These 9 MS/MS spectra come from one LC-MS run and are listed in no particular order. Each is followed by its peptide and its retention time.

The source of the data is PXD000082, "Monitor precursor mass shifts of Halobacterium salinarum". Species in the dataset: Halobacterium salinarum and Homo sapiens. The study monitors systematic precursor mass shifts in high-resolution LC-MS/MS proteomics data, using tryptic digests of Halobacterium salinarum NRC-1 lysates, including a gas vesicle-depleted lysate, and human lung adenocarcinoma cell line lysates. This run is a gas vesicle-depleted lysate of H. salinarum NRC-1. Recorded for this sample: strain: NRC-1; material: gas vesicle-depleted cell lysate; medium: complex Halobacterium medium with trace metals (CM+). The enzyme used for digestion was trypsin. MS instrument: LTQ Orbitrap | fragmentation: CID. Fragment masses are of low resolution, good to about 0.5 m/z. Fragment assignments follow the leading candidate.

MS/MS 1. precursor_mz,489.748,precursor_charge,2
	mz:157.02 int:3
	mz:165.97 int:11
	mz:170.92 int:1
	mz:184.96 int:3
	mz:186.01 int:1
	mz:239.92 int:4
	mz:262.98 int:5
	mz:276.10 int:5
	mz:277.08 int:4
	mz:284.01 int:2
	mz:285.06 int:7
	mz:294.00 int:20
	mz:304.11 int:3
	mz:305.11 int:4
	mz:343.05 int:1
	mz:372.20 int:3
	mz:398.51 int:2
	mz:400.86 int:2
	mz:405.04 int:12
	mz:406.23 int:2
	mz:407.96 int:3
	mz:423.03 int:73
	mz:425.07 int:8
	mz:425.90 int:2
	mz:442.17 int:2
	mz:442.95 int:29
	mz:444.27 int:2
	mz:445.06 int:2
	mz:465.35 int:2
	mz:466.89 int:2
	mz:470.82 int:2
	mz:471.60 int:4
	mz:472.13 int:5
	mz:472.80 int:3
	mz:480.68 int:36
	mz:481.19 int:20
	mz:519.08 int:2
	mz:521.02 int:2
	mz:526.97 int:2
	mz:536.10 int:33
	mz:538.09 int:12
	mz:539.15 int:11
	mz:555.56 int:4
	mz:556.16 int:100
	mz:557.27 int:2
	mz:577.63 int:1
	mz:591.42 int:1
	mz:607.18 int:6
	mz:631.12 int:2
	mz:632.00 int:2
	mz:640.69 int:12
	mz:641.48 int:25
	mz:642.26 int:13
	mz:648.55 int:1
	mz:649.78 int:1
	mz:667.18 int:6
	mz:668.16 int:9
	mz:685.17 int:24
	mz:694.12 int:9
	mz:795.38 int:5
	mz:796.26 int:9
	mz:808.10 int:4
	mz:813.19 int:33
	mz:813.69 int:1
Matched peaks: 165.97: y1 +F, 294.00: y2 +Q, 423.03: y3 +E, 536.10: y4 +L, 607.18: y5 +A, 694.12: y6 +S, 285.06: b3 +GIN, 442.95: b5 +SA, 556.16: b6 +L, 685.17: b7 +E, 813.19: b8 +Q, 405.04: y3-18, 425.07: b5-18, 538.09: b6-18, 667.18: b7-18, 668.16: b7-17, 795.38: b8-18, 796.26: b8-17, 480.68: precursor-18^2+, 406.23: y3-18 isotope, 425.90: b5-18 isotope, 557.27: b6 isotope
Leading candidate: GINSALEQF - confident
tR = 34.7 min

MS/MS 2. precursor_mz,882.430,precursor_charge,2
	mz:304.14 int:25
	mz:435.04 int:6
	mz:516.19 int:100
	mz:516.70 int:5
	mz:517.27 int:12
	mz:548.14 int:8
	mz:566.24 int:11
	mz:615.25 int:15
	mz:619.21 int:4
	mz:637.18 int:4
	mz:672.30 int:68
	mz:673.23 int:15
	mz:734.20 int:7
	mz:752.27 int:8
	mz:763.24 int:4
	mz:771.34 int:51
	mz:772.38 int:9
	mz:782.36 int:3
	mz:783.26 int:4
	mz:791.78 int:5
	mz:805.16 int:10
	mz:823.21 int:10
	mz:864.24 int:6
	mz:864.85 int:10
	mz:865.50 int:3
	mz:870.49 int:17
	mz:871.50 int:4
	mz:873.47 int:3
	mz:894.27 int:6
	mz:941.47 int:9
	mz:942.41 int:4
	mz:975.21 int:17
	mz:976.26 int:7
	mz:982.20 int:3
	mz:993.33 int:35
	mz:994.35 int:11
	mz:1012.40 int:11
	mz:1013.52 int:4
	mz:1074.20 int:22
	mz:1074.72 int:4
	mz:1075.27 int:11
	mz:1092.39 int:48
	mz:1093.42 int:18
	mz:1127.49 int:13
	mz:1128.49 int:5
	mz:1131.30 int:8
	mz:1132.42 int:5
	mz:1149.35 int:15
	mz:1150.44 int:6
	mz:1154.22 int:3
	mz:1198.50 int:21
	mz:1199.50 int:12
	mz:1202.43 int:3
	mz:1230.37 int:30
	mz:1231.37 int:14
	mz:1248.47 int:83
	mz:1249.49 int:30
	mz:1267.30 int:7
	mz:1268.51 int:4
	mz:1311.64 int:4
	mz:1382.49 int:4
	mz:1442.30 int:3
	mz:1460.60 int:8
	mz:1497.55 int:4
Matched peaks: 304.14: y2 +ER, 516.19: y4 +PD, 615.25: y5 +V, 672.30: y6 +G, 771.34: y7 +V, 870.49: y8 +V, 941.47: y9 +A, 1012.40: y10 +A, 1127.49: y11 +D, 1198.50: y12 +A, 1311.64: y13 +I, 1497.55: y15 +DA, 566.24: b5, 637.18: b6 +A, 752.27: b7 +D, 823.21: b8 +A, 894.27: b9 +A, 993.33: b10 +V, 1092.39: b11 +V, 1149.35: b12 +G, 1248.47: b13 +V, 1460.60: b15 +PD, 435.04: b4-18, 548.14: b5-18, 619.21: b6-18, 734.20: b7-18, 873.47: precursor-18^2+, 673.23: y6 isotope, 772.38: y7 isotope, 871.50: y8 isotope, 942.41: y9 isotope, 994.35: b10 isotope, 1013.52: y10 isotope, 1093.42: b11 isotope, 1128.49: y11 isotope, 1150.44: b12 isotope, 1199.50: y12 isotope, 1249.49: b13 isotope
Leading candidate: EHDAIADAAVVGVPDER - confident
tR = 23.6 min

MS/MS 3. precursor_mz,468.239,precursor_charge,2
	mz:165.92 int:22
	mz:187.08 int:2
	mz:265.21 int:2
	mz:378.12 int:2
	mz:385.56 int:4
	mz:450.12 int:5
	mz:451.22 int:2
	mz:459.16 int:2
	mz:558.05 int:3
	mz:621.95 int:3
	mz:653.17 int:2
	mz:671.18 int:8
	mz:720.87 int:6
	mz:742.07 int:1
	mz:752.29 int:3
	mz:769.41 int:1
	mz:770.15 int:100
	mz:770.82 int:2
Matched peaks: 165.92: y1 +F, 378.12: y3 +LV, 558.05: b5, 671.18: b6 +L, 770.15: b7 +V, 653.17: b6-18, 752.29: b7-18
Leading candidate: DVVDELVF - confident
tR = 46.2 min

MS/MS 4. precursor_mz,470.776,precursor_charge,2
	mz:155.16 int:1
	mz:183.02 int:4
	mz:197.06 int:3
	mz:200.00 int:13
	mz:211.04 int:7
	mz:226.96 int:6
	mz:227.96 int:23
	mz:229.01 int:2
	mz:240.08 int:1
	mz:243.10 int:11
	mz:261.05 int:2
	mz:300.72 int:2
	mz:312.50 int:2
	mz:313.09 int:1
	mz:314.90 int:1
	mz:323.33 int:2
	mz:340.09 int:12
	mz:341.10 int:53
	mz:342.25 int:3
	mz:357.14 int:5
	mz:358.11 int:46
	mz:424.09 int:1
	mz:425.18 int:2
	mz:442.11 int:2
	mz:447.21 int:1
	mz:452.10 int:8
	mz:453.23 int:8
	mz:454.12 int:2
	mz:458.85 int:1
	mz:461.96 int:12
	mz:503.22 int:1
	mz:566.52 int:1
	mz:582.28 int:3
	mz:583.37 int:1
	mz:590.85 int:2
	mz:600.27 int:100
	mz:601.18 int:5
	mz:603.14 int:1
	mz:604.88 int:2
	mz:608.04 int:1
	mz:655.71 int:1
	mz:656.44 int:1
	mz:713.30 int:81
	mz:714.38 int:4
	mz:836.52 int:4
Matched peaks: 600.27: y6, 300.72: y6^2+, 713.30: y7 +L, 357.14: y7^2+, 227.96: b2 +NL, 341.10: b3 +L, 243.10: y5-18^2+, 582.28: y6-18, 211.04: b2-17, 200.00: a2, 461.96: precursor-18^2+, 583.37: y6-18 isotope, 601.18: y6 isotope, 714.38: y7 isotope
Leading candidate: NLLPGIGEK - confident
tR = 25.9 min

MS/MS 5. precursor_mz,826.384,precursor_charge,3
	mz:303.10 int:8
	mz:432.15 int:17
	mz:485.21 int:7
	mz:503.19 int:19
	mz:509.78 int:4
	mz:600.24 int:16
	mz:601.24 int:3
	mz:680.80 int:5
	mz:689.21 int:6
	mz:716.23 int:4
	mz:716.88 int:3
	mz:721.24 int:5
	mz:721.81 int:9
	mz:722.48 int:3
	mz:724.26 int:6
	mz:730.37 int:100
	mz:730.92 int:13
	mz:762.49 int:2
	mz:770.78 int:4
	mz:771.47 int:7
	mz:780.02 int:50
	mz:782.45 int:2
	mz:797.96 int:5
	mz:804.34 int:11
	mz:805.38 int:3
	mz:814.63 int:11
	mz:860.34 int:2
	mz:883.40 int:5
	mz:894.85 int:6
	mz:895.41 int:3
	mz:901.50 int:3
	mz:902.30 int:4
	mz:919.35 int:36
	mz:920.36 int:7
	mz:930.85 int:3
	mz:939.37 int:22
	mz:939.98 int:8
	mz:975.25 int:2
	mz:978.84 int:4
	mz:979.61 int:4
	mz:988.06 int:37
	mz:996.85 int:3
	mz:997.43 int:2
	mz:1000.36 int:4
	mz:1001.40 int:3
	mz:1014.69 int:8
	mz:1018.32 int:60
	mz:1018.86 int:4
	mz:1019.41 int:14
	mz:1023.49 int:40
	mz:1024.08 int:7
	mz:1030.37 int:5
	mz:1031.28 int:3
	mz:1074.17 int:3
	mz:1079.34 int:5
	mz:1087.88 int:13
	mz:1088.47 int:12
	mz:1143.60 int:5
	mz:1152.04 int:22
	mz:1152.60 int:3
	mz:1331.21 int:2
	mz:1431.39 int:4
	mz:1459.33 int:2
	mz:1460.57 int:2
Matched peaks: 303.10: y2 +QR, 432.15: y3 +E, 503.19: y4 +A, 689.21: y5 +W, 804.34: y6 +D, 919.35: y7 +D, 1018.32: y8 +V, 509.78: y8^2+, 724.26: y12^2+, 797.96: y13^2+ +F, 939.37: y15^2+ +PW, 996.85: y16^2+ +D, 600.24: b5, 883.40: b7 +PW, 1030.37: b8 +F, 680.80: b11^2+ +TDN, 730.37: b12^2+ +V, 780.02: b13^2+ +V, 894.85: b15^2+ +DD, 988.06: b16^2+ +W, 1023.49: b17^2+ +A, 1087.88: b18^2+ +E, 1152.04: b19^2+ +Q, 902.30: y7-17, 1000.36: y8-18, 721.24: b12-18^2+, 770.78: b13-18^2+, 978.84: b16-18^2+, 1014.69: b17-18^2+, 601.24: b5 isotope, 805.38: y6 isotope, 920.36: y7 isotope, 1031.28: b8 isotope
Leading candidate: KDQLDPWFTDNVVDDWAEQR - confident
tR = 45.0 min

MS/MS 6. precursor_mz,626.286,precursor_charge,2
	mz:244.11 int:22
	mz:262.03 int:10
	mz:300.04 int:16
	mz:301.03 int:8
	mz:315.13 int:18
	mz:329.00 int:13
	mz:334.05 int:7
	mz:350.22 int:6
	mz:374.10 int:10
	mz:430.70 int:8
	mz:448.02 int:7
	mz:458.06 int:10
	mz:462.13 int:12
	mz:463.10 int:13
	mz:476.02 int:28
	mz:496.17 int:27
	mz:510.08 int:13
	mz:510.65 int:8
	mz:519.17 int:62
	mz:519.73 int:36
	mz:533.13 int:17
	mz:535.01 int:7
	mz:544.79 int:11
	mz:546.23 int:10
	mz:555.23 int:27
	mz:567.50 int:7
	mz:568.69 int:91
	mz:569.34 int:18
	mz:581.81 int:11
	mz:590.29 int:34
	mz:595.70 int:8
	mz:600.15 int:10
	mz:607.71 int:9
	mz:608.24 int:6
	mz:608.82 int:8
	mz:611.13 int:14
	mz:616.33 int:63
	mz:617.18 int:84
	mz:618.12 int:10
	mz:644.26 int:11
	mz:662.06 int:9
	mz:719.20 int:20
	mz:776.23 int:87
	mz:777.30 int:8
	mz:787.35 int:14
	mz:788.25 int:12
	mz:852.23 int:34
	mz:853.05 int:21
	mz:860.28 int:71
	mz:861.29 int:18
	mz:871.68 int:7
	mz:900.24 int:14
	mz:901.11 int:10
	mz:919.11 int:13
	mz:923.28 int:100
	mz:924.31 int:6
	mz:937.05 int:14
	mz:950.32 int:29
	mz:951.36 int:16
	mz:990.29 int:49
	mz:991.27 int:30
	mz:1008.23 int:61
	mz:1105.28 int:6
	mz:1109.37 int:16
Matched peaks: 244.11: y2 +PK, 315.13: y3 +A, 590.29: y6 +GSM, 776.23: y8 +GE, 923.28: y9 +F, 462.13: y9^2+, 1109.37: y11 +GE, 555.23: y11^2+, 329.00: b4, 476.02: b5 +F, 662.06: b7 +GE, 1008.23: b11, 1105.28: b12 +P, 458.06: b5-18, 990.29: b11-18, 448.02: a5, 533.13: y5 or b6, 719.20: y7 or b8, 617.18: precursor-18^2+, 777.30: y8 isotope, 924.31: y9 isotope, 991.27: b11-18 isotope
Leading candidate: AAGEFGEGSMAPK - confident
tR = 17.9 min

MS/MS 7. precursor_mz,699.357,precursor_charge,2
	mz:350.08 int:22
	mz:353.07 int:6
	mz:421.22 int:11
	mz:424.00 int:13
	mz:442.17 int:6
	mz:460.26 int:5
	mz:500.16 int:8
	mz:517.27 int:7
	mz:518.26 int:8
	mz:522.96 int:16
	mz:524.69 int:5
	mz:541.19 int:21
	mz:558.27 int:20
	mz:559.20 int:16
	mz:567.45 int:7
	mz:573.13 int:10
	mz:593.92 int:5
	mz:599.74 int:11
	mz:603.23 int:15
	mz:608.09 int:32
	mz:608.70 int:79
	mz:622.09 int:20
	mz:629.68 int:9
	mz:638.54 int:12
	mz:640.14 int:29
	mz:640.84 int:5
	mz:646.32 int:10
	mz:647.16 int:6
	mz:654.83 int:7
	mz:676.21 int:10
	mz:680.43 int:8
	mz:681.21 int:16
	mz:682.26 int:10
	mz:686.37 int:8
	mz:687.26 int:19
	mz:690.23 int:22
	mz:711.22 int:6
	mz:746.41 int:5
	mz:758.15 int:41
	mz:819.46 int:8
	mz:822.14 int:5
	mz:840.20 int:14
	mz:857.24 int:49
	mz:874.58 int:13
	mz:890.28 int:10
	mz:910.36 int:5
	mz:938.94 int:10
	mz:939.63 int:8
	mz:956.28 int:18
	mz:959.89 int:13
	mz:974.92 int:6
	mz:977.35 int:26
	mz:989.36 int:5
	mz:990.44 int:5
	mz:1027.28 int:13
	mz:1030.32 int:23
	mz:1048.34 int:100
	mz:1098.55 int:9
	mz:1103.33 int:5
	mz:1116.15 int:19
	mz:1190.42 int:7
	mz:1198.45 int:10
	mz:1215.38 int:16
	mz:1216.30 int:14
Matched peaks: 350.08: y3 +PAY, 421.22: y4 +A, 558.27: y5 +H, 687.26: y6 +E, 758.15: y7 +A, 857.24: y8 +V, 956.28: y9 +V, 1027.28: y10 +A, 1098.55: y11 +A, 442.17: b5, 541.19: b6 +V, 640.14: b7 +V, 711.22: b8 +A, 840.20: b9 +E, 977.35: b10 +H, 1048.34: b11 +A, 608.70: b13^2+ +PA, 353.07: b4-18, 424.00: b5-18, 522.96: b6-18, 622.09: b7-18, 822.14: b9-18, 1030.32: b11-18, 1198.45: b13-18, 690.23: precursor-18^2+
Leading candidate: EGLAAVVAEHAPAY - confident
tR = 32.6 min

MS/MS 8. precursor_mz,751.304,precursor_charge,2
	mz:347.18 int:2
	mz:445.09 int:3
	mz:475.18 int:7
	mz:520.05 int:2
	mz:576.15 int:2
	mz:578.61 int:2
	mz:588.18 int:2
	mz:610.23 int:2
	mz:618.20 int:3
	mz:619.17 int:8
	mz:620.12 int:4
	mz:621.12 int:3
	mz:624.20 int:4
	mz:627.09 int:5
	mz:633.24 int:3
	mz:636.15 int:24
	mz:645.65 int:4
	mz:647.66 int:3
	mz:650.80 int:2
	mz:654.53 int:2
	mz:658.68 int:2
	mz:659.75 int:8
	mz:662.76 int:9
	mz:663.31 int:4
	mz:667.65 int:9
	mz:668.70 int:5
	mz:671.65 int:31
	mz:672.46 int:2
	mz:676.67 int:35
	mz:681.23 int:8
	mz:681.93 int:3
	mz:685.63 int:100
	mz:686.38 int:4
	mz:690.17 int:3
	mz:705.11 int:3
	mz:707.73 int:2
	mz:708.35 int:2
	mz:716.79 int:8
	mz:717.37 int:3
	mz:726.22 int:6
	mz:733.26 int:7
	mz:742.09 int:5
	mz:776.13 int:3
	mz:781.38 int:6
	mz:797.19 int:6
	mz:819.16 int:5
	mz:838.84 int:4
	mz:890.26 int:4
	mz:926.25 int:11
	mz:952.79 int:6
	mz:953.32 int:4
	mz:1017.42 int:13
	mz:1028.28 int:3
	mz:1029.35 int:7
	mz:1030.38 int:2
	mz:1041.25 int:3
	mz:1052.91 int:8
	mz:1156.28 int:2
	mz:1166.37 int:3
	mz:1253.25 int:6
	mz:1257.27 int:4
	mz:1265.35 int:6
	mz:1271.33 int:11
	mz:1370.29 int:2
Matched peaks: 576.15: y5, 705.11: y6 +E, 776.13: y7 +A, 726.22: b7, 797.19: b8 +A, 926.25: b9 +E, 1041.25: b10 +D, 1156.28: b11 +D, 1271.33: b12 +D, 636.15: b12^2+, 1370.29: b13 +V, 685.63: b13^2+, 520.05: b5-18, 1253.25: b12-18, 676.67: b13-18^2+
Leading candidate: DGLHDGMAEDDDVL - fairly confident
tR = 28.9 min

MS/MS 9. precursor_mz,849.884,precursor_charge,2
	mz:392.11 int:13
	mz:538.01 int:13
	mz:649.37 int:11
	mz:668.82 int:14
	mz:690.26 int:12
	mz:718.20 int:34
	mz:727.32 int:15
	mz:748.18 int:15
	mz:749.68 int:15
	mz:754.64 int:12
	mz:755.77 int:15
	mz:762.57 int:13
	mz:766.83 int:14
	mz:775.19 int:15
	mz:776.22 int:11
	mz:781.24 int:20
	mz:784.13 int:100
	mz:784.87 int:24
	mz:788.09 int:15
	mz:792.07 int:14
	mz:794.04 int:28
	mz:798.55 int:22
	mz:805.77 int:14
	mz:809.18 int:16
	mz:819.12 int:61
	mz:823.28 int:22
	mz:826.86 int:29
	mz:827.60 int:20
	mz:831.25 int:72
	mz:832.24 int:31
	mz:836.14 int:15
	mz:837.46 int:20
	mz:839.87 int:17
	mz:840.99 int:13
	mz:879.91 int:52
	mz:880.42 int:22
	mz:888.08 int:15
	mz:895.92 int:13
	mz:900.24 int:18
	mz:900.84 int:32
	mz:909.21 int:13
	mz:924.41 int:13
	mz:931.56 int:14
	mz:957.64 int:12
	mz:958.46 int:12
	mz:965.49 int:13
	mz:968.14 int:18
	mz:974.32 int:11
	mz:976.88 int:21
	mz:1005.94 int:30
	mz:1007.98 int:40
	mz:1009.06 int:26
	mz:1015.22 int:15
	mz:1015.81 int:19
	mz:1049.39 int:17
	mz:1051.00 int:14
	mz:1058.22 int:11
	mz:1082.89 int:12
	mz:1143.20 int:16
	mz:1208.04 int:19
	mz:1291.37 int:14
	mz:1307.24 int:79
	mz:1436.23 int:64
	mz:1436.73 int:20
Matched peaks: 392.11: y3 +EMI, 690.26: y6 +QAV, 819.12: y7 +E, 1049.39: y9 +MV, 1291.37: y11 +IE, 781.24: b6, 879.91: b7 +V, 1208.04: b10 +EQA, 1307.24: b11 +V, 1436.23: b12 +E
Leading candidate: EYDIEMVEQAVEMI - confident
tR = 59.9 min